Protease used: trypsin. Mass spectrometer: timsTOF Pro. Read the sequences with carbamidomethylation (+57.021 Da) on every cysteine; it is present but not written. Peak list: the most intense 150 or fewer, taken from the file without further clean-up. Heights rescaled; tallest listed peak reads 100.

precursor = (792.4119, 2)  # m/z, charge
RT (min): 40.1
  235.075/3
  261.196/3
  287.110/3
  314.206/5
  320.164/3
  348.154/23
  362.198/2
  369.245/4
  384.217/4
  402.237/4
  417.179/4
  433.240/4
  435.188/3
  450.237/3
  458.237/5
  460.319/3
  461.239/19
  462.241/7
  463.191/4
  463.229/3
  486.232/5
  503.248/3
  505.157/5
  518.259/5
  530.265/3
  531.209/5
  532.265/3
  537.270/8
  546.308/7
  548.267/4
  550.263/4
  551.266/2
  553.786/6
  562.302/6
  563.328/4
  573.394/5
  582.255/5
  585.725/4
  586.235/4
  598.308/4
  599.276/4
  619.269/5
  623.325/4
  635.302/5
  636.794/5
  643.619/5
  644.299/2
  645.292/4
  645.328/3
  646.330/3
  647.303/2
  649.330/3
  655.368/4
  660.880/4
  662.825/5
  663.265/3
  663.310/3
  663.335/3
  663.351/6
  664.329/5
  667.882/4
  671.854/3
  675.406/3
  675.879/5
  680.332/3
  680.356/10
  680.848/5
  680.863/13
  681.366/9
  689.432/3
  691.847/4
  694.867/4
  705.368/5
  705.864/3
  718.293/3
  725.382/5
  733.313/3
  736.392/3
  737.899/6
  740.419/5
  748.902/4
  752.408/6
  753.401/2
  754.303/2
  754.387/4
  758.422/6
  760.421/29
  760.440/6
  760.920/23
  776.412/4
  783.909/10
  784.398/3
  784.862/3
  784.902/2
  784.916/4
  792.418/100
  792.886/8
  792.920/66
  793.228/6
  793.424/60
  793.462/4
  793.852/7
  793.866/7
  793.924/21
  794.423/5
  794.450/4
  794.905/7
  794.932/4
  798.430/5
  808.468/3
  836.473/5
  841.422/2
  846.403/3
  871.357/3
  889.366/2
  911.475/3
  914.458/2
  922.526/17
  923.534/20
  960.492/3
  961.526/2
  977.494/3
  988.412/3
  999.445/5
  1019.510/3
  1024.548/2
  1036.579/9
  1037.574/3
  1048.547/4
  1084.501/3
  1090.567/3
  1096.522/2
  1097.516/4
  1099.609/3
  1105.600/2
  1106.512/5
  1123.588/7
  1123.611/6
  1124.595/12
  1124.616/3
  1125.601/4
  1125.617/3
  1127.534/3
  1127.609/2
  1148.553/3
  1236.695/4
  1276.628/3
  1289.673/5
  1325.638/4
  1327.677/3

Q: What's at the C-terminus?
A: K, lysine.

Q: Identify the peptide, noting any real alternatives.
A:
1) SM[+15.9949]LLSNPHDLSLLK - fairly confident, 90%

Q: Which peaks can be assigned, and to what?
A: 792.42 [precursor²⁺], 792.92 [precursor²⁺ isotope], 793.42 [precursor²⁺ 2nd isotope], 760.42 [precursor-CH4SO²⁺], 760.92 [precursor-CH4SO²⁺ isotope], 348.15 [b3], 461.24 [b4], 922.53 [y8], 783.91 [precursor-NH3²⁺], 1036.58 [y9], 462.24 [b4 isotope], 1123.61 [y10], 562.30 [y10²⁺], 553.79 [y10-NH3²⁺], 662.83 [b12²⁺], 314.21 [internal LLS], 573.39 [y5], 1106.51 [b10-H2O], 548.27 [b5], 645.29 [b6-NH3], 1236.70 [y11], 748.90 [y13²⁺], 460.32 [y4], 530.27 [b5-H2O], 235.08 [b2], 320.16 [a3], 1037.57 [y9 isotope], 1124.62 [y10 isotope], 1125.62 [y10 2nd isotope], 463.23 [internal PHDL], 1105.60 [y10-H2O], 644.30 [b6-H2O]